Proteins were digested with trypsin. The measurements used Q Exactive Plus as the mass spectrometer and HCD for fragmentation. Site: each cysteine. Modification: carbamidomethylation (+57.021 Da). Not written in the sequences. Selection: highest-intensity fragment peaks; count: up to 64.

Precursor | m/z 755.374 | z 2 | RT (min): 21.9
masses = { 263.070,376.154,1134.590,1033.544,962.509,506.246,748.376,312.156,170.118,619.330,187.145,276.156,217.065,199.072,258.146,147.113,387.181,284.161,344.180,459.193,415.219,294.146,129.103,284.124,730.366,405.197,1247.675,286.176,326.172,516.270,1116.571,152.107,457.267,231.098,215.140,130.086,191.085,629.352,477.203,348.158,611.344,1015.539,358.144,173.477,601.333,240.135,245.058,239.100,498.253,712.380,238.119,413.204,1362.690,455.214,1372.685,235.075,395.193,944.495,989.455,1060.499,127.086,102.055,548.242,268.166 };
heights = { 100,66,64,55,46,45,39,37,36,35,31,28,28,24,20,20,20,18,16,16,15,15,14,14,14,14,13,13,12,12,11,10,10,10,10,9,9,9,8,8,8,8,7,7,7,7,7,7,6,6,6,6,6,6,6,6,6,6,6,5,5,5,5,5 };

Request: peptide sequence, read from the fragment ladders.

Charge 2+ and m/z 755.374 put the neutral mass of the precursor at 1508.733 Da.

y ladder, read from the C-terminal end, beginning with water plus a proton (19.018):
y1 147.113: +128.095 = K
y2 276.156: +129.043 = E
y3 405.197: +129.041 = E
y4 506.246: +101.049 = T
y5 619.330: +113.084 = L/I
y6 748.376: +129.046 = E
y? 962.509: +214.133 = a gap that could be L/I + T
y? 1033.544: +71.035 = A
y? 1134.590: +101.046 = T
y? 1247.675: +113.085 = L/I
From the final y ion to the whole peptide (MH+): 262.07 = a gap that could be D + M(+15.99), or M + M

Stepping through the b ions from the N-terminus, beginning from a proton (1.007):
b2 263.070: +262.063 = a gap that could be D + M(+15.99), or M + M
b3 376.154: +113.084 = L/I
b4 477.203: +101.049 = T
b5 548.242: +71.039 = A

Partial sequence: [262.063]LTA[214.133]ELTEEK. L is written for L/I.

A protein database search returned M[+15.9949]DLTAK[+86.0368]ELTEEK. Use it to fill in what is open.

The gap of 262.063 is M[+15.9949]D, calculated 262.062.
The gap of 214.133 is K[+86.0368], calculated 214.132.
Its calculated mass is 1508.728 Da, and the precursor gives 1508.733.

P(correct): 0.90
Fragment annotation:
| m/z | ion |
|---|---|
| 263.070 | b2+ |
| 376.154 | b3+ |
| 1134.590 | y9+ |
| 1033.544 | y8+ |
| 962.509 | y7+ |
| 506.246 | y4+ |
| 748.376 | y6+ |
| 312.156 | b3-CH4SO+ |
| 619.330 | y5+ |
| 187.145 | internal LT-CO |
| 276.156 | y2+ |
| 199.072 | b2-CH4SO+ |
| 258.146 | y2-H2O+ |
| 147.113 | y1+ |
| 344.180 | internal K[+86.0368]E |
| 459.193 | b4-H2O+ |
| 415.219 | internal AK[+86.0368]E |
| 129.103 | y1-H2O+ |
| 730.366 | y6-H2O+ |
| 405.197 | y3+ |
| 1247.675 | y10+ |
| 286.176 | internal AK[+86.0368] |
| 326.172 | internal K[+86.0368]E-H2O |
| 516.270 | internal TAK[+86.0368]E |
| 1116.571 | y9-H2O+ |
| 457.267 | internal K[+86.0368]EL |
| 231.098 | internal TE |
| 215.140 | internal LT |
| 130.086 | y1-NH3+ |
| 477.203 | b4+ |
| 348.158 | a3+ |
| 1015.539 | y8-H2O+ |
| 358.144 | b3-H2O+ |
| 245.058 | b2-H2O+ |
| 413.204 | b4-CH4SO+ |
| 235.075 | a2+ |
| 944.495 | y7-H2O+ |
| 102.055 | imm(E) |
| 548.242 | b5+ |